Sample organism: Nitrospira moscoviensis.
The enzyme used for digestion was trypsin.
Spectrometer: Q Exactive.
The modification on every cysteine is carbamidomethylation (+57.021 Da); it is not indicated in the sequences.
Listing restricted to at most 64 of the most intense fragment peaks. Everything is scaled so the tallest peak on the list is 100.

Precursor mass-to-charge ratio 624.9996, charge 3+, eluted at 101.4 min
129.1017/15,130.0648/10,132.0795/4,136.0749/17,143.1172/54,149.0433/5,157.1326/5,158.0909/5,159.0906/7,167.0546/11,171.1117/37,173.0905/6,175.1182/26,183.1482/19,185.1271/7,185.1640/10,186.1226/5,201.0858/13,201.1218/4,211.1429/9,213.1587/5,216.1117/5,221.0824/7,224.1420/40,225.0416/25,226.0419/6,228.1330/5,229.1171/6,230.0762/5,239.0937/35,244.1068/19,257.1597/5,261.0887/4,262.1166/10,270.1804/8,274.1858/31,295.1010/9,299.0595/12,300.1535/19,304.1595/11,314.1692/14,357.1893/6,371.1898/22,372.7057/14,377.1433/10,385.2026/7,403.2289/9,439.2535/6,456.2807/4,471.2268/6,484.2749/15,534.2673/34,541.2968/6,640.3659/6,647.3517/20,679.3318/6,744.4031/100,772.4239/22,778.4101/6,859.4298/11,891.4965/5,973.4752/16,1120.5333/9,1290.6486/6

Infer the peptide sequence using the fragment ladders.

The precursor at m/z 624.9996, charge 3+, has a neutral mass of 1871.977 Da.

Beginning at water plus a proton (19.018), read the y ions from the C-terminus:
y1 175.1182: +156.1004 = R
y2 274.1858: +99.0676 = V
y3 403.2289: +129.0431 = E
y4 534.2673: +131.0384 = M
y5 647.3517: +113.0844 = L/I
y6 744.4031: +97.0514 = P
y7 859.4298: +115.0267 = D
y8 973.4752: +114.0454 = N
y9 1120.5333: +147.0581 = F
y11 1290.6486: +170.1153 = possibly A + V, or G + L/I
What is left from the last y ion to MH+: 582.34 = an unresolved gap

Beginning at a proton (1.007), read the b ions from the N-terminus:
b2 171.1117: +170.1044 = possibly A + V, or G + L/I
b3 300.1535: +129.0418 = E
b4 371.1898: +71.0363 = A
b5 484.2749: +113.0851 = L/I
b ion 640.3659: +156.0910 = possibly R, or G + V

Between the cleavages of b 484.2749 and y 1290.6486, by the precursor mass: 99.07 = V
Between the cleavages of b 640.3659 and y 1290.6486, by the precursor mass: 57.02 = G
Between the cleavages of b 640.3659 and y 1120.5333, by the precursor mass: 113.09 = L/I

Result: <170.1044>EALVGLFNDPLMEVR, incomplete where a mass is shown. Each L may be isoleucine.

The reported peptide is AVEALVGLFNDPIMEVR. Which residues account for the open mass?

The gap of 170.1044 is AV, calculated 170.106.
Whole peptide: calculated 1871.982 Da, measured 1871.977.

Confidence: confident
Annotation:
m/z 143.12: a2
m/z 157.13: int(AL-CO)
m/z 158.09: y1-NH3
m/z 171.11: b2
m/z 173.09: int(EA-CO)
m/z 175.12: y1
m/z 183.15: int(PI-CO)
m/z 185.13: int(AL)
m/z 185.16: int(LV-CO)
m/z 201.09: int(EA)
m/z 201.12: int(VE-CO)
m/z 211.14: int(PI)
m/z 213.16: int(LV)
m/z 229.12: int(VE)
m/z 230.08: int(ND)
m/z 257.16: y2-NH3
m/z 261.09: int(ME)
m/z 262.12: int(FN)
m/z 270.18: int(LVG)
m/z 274.19: y2
m/z 300.15: b3
m/z 314.17: int(EAL)
m/z 371.19: b4
m/z 372.71: y6²⁺
m/z 377.14: int(FND)
m/z 403.23: y3
m/z 456.28: a5
m/z 471.23: int(PIME)
m/z 484.27: b5
m/z 534.27: y4
m/z 640.37: b7
m/z 647.35: y5
m/z 744.40: y6
m/z 778.41: y14-H2O²⁺
m/z 859.43: y7
m/z 973.48: y8
m/z 1120.53: y9
m/z 1290.65: y11